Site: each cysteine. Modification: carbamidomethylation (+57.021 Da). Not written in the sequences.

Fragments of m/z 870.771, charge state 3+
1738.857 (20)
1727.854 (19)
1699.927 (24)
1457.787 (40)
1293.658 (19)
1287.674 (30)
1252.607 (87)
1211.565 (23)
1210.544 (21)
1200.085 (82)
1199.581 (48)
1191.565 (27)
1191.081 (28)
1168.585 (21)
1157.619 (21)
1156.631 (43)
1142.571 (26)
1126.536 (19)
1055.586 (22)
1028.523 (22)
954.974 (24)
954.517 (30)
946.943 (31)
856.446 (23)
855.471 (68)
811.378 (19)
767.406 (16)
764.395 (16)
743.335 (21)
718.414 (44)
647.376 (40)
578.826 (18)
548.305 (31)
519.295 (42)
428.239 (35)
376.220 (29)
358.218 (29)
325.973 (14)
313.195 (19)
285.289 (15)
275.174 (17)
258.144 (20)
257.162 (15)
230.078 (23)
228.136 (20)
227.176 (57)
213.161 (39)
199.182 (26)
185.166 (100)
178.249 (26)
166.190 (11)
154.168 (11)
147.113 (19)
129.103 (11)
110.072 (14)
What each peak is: 147.113 = y1 +K; 275.174 = y2 +Q; 376.220 = y3 +T; 548.305 = y5 +TA; 647.376 = y6 +V; 718.414 = y7 +A; 855.471 = y8 +H; 428.239 = y8^2+; 1055.586 = y10 +TV; 1156.631 = y11 +T; 578.826 = y11^2+; 1287.674 = y12 +M; 1457.787 = y14 +GL; 1699.927 = y16 +IE; 1142.571 = y21^2+; 1199.581 = y22^2+ +N; 213.161 = b2 +VI; 1210.544 = b11; 946.943 = b17^2+; 1168.585 = b22^2+; 129.103 = y1-18; 257.162 = y2-18; 258.144 = y2-17; 519.295 = y10-18^2+; 1191.081 = y22-17^2+; 185.166 = a2; 199.182 = internal II-28; 227.176 = internal II; 228.136 = internal IN; 110.072 = imm(H); 1200.085 = y22^2+ M+1
Best hit: VINDNFGIIEGLMTTVHAVTATQK + a potassium ion in place of a proton (+37.956 Da) (site open) (90%)

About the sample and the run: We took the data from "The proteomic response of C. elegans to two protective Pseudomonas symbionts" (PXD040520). Sample: Caenorhabditis elegans. The protease here was trypsin. Fragmentation by HCD; spectra measured on Orbitrap Fusion Lumos.